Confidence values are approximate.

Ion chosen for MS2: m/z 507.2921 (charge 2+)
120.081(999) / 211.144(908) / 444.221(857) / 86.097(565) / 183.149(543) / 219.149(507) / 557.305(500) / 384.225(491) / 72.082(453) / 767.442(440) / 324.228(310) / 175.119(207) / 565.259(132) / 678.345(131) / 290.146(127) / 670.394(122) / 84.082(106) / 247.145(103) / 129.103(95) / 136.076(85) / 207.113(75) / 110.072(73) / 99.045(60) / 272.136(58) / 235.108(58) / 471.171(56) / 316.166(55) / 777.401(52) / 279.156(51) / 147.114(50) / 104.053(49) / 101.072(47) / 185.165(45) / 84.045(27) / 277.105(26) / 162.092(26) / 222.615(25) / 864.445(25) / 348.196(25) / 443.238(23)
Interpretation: FVPLLPGN(deam)R
Estimated confidence: very strong
Error: -0.9 ppm; Matched intensity: 85%; Cleavages seen: 6 of 8; Source protein: DNA-dependent protein kinase catalytic subunit (PRKDC, P78527); Residues: 1194-1202; Residues whose order the peaks leave open: F1-V2, P6-G7
Peaks accounted for:
* 72.08 = imm V
* 86.10 = imm L/I
* 120.08 = imm F
* 175.12 = y1
* 183.15 = PL-28 internal
* 211.14 = PL internal
* 219.15 = a2
* 222.62 = y4^2+
* 247.15 = b2
* 272.14 = y2-18
* 279.16 = y5^2+
* 290.15 = y2
* 324.23 = PLL internal
* 384.23 = y7^2+
* 444.22 = y4
* 557.31 = y5
* 670.39 = y6
* 767.44 = y7

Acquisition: The origin of the sample is Homo sapiens. Sample conditions: treatment: SP1 motif DNA; method: label-free. Cleaved with trypsin. Dissociation method: HCD.